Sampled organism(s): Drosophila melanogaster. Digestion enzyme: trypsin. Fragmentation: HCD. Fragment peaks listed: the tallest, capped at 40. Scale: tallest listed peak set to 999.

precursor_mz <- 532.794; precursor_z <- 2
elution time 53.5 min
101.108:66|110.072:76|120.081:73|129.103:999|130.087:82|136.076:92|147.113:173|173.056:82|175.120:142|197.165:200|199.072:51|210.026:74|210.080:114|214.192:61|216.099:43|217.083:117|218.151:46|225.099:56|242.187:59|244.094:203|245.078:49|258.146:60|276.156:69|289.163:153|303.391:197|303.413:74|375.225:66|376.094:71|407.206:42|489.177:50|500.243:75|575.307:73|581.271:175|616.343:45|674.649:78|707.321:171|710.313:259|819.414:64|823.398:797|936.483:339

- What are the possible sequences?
  KIIEYENR [secure]

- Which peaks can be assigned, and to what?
  y_1 = 175.120; y_2 = 289.163; y_4 = 581.271; y_5 = 710.313; y_6 = 823.398; y_7 = 936.483; b_2 = 242.187; a_1 = 101.108; a_2 = 214.192; immonium Y = 136.076

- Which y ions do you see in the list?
  y1, y2, y4, y5, y6 and y7.

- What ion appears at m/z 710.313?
  m/z 710.313 is assigned as y_5, that is, the last 5 residues (EYENR), charge 1+.